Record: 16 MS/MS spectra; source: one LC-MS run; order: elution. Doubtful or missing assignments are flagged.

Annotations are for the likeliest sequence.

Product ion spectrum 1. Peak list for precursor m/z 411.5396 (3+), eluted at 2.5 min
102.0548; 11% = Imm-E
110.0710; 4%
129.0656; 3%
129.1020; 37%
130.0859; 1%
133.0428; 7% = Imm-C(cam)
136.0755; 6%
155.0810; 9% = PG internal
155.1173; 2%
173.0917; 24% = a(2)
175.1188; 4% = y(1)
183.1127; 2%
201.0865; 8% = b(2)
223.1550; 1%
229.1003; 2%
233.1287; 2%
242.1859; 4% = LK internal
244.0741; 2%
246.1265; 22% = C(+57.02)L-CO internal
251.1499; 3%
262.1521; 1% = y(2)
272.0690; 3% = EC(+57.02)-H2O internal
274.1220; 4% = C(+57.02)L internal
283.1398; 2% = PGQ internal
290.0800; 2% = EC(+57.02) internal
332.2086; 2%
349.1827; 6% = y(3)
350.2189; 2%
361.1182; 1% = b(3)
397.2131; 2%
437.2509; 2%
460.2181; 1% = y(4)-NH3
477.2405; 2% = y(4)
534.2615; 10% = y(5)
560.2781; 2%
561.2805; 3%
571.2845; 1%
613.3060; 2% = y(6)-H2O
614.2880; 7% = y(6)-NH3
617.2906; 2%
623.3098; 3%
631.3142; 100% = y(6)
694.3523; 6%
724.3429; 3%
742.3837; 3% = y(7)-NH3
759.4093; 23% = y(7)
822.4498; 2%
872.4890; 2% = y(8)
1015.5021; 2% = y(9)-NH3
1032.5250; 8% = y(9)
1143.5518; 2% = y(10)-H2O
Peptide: AEC(+57.02)LKPGQSSR
Confidence: 0.99
Alternatives: none in contention
Precursor error: -0.8 ppm
Observed mass: 1231.597 Da

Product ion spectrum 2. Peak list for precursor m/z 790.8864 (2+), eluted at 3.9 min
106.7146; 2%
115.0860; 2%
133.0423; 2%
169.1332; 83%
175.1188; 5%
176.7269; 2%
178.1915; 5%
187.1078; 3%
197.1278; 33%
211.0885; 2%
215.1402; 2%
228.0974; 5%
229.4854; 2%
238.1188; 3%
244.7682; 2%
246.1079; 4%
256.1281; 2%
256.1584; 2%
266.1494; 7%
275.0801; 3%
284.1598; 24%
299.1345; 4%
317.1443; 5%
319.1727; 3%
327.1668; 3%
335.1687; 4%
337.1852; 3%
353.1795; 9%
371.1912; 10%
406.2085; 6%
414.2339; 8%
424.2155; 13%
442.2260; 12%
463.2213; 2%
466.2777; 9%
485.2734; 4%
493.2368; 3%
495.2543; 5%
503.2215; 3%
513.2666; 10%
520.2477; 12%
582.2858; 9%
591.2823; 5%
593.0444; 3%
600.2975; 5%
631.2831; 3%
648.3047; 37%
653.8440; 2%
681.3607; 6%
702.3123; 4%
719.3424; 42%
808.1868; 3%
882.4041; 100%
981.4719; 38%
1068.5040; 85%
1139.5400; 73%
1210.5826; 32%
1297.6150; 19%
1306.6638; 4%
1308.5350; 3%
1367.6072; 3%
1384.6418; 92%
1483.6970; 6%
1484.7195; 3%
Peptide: no peptide assigned
Observed mass: 1579.758 Da

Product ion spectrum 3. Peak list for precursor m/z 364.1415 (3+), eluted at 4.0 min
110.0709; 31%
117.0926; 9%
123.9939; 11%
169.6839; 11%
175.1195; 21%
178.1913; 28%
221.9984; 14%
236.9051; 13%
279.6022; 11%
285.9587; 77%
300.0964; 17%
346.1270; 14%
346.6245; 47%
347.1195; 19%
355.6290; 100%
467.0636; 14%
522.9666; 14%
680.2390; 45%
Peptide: no peptide assigned
Observed mass: 1089.403 Da

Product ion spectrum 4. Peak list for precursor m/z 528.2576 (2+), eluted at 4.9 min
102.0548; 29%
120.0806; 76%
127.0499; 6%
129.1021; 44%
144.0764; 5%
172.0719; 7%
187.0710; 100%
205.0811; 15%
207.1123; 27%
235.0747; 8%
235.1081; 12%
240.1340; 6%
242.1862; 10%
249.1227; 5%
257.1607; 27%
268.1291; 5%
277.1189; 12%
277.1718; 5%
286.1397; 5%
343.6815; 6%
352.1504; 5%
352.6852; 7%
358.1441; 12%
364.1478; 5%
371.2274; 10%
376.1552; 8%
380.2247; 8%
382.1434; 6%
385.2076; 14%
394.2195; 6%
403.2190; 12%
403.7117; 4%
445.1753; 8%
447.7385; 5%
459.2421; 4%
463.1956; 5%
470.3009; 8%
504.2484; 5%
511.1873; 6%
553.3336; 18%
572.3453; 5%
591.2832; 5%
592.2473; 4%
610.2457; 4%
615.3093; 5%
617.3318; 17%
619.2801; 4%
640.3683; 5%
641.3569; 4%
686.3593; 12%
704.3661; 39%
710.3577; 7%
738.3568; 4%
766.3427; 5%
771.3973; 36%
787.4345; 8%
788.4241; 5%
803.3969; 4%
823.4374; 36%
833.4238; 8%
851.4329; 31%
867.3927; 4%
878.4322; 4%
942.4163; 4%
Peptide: no reliable match
Observed mass: 1054.501 Da

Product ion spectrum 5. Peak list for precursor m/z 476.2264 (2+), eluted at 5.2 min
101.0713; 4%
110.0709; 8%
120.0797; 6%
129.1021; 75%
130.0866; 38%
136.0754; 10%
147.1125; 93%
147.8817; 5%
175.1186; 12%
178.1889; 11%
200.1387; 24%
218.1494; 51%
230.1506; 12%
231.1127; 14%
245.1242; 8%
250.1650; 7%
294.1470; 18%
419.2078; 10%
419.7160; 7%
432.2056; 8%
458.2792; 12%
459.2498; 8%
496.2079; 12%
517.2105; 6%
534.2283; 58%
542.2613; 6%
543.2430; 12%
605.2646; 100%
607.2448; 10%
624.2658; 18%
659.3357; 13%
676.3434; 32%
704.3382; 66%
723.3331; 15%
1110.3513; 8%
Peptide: none found
Observed mass: 950.438 Da

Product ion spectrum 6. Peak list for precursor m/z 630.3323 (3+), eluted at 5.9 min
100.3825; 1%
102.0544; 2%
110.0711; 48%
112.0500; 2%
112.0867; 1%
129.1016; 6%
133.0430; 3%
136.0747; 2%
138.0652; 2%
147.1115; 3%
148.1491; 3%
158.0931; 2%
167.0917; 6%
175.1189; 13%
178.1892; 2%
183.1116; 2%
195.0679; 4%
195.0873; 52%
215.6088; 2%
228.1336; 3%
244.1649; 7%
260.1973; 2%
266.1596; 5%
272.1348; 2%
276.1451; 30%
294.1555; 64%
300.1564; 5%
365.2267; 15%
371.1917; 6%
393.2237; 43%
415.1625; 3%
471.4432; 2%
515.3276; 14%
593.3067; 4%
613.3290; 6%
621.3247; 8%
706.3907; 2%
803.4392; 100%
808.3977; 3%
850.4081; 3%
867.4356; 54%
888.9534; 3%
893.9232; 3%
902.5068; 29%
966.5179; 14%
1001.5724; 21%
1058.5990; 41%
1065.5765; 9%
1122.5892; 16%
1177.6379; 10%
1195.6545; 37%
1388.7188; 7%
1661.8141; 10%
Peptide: not identified
Observed mass: 1887.975 Da

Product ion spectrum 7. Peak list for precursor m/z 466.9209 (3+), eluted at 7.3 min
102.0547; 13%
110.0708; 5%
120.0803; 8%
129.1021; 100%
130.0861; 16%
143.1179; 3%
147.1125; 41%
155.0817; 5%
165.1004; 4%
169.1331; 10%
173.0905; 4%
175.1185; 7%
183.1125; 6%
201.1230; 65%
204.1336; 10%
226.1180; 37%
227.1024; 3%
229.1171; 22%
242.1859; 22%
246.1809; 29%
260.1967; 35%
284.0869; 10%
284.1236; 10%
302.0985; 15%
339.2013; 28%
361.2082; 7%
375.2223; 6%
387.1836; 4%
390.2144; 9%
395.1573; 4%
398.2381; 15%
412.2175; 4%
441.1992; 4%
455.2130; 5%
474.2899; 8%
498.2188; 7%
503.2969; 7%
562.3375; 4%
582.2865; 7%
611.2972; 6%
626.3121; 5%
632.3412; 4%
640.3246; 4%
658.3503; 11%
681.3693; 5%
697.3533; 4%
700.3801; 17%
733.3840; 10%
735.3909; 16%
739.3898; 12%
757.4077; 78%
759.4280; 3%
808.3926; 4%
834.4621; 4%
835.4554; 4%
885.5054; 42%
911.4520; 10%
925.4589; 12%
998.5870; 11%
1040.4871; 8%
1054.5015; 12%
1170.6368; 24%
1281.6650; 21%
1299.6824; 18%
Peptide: no confident match
Observed mass: 1397.741 Da

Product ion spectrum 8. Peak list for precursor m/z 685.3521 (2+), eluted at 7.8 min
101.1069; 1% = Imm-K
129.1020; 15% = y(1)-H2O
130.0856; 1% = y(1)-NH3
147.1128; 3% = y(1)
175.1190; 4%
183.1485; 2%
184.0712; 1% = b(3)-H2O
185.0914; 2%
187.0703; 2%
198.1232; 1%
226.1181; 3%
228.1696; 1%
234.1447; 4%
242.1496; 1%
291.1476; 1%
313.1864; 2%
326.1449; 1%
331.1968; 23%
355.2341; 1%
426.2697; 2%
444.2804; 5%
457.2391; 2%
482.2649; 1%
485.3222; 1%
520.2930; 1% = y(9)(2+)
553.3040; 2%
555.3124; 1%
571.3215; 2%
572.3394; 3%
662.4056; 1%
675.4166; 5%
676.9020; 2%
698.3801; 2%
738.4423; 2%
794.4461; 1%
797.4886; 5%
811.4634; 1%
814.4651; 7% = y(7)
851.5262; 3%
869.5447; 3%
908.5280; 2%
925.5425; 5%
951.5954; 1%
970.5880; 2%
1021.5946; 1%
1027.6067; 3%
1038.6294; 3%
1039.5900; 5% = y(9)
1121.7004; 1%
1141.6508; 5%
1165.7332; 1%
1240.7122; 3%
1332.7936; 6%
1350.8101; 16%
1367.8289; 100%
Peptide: GSGEPQPDLQLTK
Confidence: 0.70
Alternatives: another sequence or form, probability 0.30
Observed mass: 1368.690 Da

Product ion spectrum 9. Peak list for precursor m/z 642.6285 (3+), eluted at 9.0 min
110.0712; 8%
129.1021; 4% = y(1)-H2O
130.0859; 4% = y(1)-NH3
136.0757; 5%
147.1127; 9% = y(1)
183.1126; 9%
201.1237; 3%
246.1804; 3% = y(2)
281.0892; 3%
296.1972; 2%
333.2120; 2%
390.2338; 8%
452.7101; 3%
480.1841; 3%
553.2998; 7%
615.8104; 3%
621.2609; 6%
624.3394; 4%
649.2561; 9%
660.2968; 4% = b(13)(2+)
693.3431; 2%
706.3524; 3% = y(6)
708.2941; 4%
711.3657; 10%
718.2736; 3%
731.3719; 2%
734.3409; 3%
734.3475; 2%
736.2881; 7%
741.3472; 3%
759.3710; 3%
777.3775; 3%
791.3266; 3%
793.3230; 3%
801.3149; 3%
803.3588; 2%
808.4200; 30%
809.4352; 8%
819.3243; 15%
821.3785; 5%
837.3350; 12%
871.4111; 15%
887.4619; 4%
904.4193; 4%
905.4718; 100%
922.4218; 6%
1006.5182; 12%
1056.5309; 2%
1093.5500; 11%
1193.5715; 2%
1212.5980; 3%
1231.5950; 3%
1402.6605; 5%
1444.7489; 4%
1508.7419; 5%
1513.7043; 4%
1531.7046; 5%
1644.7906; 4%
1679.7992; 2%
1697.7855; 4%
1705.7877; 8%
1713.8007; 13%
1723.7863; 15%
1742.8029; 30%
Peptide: PTSSPSSEM(+15.99)GSRVNSC(+57.02)VK
Confidence: 0.80
Alternatives: another sequence or form, probability 0.20
Observed mass: 1924.864 Da

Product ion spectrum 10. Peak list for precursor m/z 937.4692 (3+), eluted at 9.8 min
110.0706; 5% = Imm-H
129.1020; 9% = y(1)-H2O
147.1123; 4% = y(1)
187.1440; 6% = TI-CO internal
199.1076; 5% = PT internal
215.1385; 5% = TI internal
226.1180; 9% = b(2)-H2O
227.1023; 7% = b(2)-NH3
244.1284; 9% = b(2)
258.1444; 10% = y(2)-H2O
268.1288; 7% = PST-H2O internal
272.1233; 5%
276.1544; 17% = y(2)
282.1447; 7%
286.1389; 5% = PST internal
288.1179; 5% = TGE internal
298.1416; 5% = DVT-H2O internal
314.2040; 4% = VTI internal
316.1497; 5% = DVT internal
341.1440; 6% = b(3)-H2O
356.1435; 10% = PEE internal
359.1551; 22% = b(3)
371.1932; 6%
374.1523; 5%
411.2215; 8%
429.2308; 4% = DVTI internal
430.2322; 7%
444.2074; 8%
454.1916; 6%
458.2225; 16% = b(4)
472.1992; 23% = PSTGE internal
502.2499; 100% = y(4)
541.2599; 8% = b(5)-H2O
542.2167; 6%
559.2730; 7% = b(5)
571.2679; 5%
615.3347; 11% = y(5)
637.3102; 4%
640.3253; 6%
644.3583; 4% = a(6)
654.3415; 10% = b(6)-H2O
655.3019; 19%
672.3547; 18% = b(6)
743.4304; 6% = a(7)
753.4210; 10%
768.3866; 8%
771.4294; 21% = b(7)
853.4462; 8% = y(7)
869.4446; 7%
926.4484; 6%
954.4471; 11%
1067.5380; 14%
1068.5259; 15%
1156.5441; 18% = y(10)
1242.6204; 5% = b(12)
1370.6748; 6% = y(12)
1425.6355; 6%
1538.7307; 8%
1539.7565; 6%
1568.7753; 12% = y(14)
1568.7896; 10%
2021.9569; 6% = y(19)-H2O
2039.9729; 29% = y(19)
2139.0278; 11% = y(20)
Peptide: DKDVTIVPSTGEPTTLSSETHIPEEK
Confidence: 0.99
Alternatives: none in contention
Precursor error: -0.4 ppm
Observed mass: 2809.386 Da

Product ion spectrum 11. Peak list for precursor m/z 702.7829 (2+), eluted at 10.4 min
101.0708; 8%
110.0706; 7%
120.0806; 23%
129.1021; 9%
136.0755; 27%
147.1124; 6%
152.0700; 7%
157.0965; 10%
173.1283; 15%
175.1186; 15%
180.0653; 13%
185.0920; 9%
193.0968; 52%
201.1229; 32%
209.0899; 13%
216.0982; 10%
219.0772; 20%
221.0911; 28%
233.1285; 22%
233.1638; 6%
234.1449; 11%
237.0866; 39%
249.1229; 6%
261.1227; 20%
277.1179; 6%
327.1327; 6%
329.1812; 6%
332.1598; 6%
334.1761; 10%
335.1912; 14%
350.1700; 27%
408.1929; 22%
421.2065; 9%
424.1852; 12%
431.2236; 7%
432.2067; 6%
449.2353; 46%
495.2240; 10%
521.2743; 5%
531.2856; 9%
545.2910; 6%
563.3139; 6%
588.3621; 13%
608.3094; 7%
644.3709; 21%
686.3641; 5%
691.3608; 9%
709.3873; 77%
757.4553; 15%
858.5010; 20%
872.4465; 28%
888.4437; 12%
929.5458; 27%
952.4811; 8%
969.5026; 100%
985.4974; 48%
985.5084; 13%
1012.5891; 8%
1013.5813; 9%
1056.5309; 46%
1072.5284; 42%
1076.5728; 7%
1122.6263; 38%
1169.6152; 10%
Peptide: not identified
Observed mass: 1403.551 Da

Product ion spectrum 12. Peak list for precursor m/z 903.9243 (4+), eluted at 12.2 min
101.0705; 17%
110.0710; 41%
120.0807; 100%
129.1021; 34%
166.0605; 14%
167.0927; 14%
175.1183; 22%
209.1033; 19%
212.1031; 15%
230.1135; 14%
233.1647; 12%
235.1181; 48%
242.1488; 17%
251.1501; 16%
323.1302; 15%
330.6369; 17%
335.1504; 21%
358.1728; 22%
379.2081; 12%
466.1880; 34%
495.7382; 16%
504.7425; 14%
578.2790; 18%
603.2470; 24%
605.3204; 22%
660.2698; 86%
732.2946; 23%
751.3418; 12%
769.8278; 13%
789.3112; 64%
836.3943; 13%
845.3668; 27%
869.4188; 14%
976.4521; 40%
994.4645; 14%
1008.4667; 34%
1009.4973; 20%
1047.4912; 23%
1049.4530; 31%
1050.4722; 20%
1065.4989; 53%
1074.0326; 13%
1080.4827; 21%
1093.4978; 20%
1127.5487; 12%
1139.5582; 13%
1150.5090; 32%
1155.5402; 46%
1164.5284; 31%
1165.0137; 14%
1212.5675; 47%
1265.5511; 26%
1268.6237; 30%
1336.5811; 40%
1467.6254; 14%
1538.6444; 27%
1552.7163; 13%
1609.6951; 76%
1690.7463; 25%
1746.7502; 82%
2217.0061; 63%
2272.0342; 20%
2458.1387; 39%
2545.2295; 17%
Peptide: none found
Observed mass: 3611.668 Da

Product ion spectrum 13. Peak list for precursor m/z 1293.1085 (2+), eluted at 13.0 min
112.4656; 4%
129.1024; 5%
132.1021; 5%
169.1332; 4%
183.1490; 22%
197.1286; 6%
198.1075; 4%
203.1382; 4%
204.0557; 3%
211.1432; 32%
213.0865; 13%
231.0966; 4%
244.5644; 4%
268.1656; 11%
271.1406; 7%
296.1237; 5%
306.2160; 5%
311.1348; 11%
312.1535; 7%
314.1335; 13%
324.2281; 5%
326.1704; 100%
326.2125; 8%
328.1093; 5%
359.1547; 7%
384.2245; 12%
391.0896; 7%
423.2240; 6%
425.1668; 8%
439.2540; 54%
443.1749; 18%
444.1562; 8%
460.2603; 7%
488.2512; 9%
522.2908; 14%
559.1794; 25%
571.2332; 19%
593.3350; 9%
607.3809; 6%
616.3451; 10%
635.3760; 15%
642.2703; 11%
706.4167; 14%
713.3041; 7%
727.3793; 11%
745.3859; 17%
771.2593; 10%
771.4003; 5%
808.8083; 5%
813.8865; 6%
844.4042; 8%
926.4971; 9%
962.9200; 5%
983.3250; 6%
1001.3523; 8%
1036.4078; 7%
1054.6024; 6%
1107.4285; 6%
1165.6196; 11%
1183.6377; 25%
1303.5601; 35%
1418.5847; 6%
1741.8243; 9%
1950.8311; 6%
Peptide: no confident match
Observed mass: 2584.202 Da

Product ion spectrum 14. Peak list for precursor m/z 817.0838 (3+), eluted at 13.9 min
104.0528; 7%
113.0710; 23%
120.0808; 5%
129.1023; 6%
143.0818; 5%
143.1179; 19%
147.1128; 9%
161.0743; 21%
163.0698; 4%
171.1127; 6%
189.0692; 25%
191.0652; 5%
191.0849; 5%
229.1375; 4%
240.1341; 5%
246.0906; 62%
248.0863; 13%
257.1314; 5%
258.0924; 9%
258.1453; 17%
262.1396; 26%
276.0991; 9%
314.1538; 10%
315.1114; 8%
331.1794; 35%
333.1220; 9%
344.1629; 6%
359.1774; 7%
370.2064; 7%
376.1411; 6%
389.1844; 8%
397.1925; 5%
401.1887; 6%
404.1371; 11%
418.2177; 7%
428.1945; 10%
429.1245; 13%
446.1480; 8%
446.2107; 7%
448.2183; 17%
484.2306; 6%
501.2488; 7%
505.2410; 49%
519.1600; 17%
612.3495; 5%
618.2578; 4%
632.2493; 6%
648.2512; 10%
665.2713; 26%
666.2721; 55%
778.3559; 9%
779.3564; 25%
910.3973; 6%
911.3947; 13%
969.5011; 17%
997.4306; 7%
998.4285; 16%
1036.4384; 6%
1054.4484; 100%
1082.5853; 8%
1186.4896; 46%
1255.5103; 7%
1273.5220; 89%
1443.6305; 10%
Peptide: unidentified
Observed mass: 2448.230 Da

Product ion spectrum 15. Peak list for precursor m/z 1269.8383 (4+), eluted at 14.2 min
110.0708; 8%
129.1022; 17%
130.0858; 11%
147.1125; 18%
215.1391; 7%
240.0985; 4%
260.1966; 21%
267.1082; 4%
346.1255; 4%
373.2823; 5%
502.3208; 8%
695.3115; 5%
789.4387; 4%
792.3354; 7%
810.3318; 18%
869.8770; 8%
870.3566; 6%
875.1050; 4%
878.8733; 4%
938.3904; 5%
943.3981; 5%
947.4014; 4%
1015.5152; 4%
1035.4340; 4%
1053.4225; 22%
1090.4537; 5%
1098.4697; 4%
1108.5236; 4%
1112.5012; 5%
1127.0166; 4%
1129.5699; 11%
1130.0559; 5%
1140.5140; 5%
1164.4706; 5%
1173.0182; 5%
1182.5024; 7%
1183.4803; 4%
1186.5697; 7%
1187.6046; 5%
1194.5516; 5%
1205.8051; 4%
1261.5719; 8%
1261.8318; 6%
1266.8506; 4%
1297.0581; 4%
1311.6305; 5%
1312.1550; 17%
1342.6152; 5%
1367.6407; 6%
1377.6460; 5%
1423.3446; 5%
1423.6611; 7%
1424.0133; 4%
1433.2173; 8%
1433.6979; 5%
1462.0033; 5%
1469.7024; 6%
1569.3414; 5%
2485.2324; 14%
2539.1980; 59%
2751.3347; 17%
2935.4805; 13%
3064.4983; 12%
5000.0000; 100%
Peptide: no confident match
Observed mass: 5075.324 Da

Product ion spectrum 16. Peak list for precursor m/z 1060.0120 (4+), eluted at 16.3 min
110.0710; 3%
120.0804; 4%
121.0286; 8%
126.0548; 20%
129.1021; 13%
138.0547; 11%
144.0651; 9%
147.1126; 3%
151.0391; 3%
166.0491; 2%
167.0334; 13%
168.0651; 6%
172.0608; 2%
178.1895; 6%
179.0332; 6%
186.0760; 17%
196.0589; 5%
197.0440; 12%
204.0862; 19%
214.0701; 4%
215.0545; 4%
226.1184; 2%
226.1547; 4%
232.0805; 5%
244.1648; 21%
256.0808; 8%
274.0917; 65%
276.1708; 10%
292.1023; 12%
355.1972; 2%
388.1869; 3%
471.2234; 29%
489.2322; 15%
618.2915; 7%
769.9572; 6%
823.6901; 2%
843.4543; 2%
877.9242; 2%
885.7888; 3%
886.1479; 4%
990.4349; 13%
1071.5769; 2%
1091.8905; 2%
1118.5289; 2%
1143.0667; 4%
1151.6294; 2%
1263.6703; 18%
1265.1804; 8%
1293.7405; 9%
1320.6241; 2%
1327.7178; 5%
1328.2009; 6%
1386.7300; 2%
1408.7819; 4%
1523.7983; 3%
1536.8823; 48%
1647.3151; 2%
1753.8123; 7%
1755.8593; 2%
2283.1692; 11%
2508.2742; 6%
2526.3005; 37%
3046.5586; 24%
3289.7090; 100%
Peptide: no peptide assigned
Observed mass: 4236.019 Da

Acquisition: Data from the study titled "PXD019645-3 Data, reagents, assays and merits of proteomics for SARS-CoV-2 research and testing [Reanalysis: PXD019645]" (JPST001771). Experimental condition: material: cells. Cleaved with trypsin. Source instrument: Orbitrap Fusion Lumos.